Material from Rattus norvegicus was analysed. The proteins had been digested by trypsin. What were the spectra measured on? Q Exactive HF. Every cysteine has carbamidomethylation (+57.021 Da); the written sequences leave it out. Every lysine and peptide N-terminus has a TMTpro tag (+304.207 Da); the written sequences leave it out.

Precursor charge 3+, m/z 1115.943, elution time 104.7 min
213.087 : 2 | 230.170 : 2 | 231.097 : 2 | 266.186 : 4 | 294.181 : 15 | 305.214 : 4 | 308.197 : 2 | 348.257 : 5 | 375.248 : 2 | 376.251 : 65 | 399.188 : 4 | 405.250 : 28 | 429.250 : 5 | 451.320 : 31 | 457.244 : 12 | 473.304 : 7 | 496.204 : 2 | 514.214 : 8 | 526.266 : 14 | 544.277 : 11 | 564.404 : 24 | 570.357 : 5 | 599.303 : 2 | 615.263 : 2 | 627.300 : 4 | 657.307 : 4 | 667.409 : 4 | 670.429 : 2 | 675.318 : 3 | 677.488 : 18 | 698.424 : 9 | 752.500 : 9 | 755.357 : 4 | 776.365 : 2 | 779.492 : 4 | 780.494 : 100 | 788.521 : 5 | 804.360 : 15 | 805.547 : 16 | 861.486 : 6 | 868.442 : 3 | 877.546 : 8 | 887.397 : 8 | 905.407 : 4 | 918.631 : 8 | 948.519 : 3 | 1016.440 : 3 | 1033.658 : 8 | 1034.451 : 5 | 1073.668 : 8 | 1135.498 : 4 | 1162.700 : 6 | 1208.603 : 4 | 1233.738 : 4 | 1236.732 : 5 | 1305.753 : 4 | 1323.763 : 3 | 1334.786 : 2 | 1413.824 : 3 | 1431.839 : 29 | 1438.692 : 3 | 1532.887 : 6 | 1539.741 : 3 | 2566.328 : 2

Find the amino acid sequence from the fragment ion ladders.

Precursor record: m/z 1115.943 | charge 3+ | neutral mass 3344.807 Da.

The y-ion series, read from the C-terminus, with a start of 19.018 (water plus a proton):
y1 451.320: +432.302 = K(+304.21)
y2 564.404: +113.084 = L/I
y3 677.488: +113.084 = L/I
y4 805.547: +128.059 = Q
y5 918.631: +113.084 = L/I
y6 1033.658: +115.027 = D
y7 1162.700: +129.042 = E
y8 1233.738: +71.038 = A
y9 1334.786: +101.048 = T
y10 1431.839: +97.053 = P
y11 1532.887: +101.048 = T
y? 2566.328: +1033.441 = an unread stretch
From the end of the y ladder to the whole peptide (MH+): 779.49 = an unread stretch

The b series is read from the N-terminus and starts from a proton (1.007):
b1 376.251: +375.244 = A with the terminal +304.21
b2 473.304: +97.053 = P
b3 570.357: +97.053 = P
b4 667.409: +97.052 = P
b5 780.494: +113.085 = L/I
b6 877.546: +97.052 = P
b8 1073.668: +196.122 = a gap (could be P + V, in either order)
b9 1236.732: +163.064 = Y
b10 1323.763: +87.031 = S

From b 1323.763, y 1532.887 and the neutral mass: 490.17 = an unread stretch

What the steps support is APPPLP[196.122]YS[490.17]TPTAEDLQLLK; they leave the rest open. Leu and Ile weigh the same, so both are written L.

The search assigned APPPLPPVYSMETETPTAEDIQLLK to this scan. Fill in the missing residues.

- PV: calculated 196.121, observed 196.122
- METE: calculated 490.173, observed 490.17
Its calculated mass is 3344.807 Da, and the precursor gives 3344.807.

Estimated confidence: secure
Annotation:
451.32	y1 +K
564.40	y2 +L
677.49	y3 +L
805.55	y4 +Q
918.63	y5 +I
1033.66	y6 +D
1162.70	y7 +E
1233.74	y8 +A
1334.79	y9 +T
1431.84	y10 +P
1532.89	y11 +T
2566.33	y20
376.25	b1 +A
473.30	b2 +P
570.36	b3 +P
667.41	b4 +P
780.49	b5 +L
877.55	b6 +P
1073.67	b8 +PV
1236.73	b9 +Y
1323.76	b10 +S
788.52	y4-17
1413.82	y10-18
1305.75	b10-18
348.26	a1
752.50	a5
213.09	int(ET-18)
231.10	int(ET)
294.18	int(PPV)
308.20	int(PPL)
399.19	int(PTAE)
405.25	int(PPPL)
457.24	int(PPVY)
514.21	int(PTAED)
544.28	int(PPVYS)
627.30	int(PTAEDI)
675.32	int(PPVYSM)
305.21	tag ion